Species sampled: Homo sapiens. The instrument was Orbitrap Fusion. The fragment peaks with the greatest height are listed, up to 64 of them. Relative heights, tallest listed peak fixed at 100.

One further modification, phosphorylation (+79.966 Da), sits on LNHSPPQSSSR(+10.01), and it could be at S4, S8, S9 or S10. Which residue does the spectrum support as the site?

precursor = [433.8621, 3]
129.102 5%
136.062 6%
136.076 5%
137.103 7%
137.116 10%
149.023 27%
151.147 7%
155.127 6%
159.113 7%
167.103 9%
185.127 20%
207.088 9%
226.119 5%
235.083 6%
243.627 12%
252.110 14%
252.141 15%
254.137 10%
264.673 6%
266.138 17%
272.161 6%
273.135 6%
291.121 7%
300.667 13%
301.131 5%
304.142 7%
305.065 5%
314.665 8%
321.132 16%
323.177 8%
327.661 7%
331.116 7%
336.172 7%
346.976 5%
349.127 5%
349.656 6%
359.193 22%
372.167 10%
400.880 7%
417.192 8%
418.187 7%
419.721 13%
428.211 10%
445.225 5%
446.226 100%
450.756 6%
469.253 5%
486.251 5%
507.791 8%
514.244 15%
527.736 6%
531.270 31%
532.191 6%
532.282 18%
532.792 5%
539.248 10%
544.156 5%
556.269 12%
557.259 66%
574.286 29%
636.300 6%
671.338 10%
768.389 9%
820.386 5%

Result: site S4, LNHS(+79.97)PPQSSSR(+10.01). y4 at 446.226, y5 at 574.286 and y6 at 671.338: consistent with S4, not with S8. y3 at 359.193, y4 at 446.226 and y5 at 574.286 can be matched with the modification on S4, but not with it on S9. Supporting ion data: y3 at 359.193, y4 at 446.226 and y5 at 574.286. Fit: S4, not S10.

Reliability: 0.99
Fragment annotation: 185.13 [y1] | 226.12 [PQ internal] | 252.11 [NH internal] | 266.14 [b5-98(2+)] | 272.16 [y2] | 305.07 [HS(+79.97) internal] | 314.67 [b6-98(2+)] | 323.18 [PPQ internal] | 327.66 [y6-17(2+)] | 336.17 [y6(2+)] | 359.19 [y3] | 428.21 [y4-18] | 446.23 [y4] | 531.27 [b5-98] | 532.19 [b4] | 532.28 [b5-98+i] | 556.27 [y5-18] | 557.26 [y5-17] | 574.29 [y5] | 671.34 [y6] | 768.39 [y7]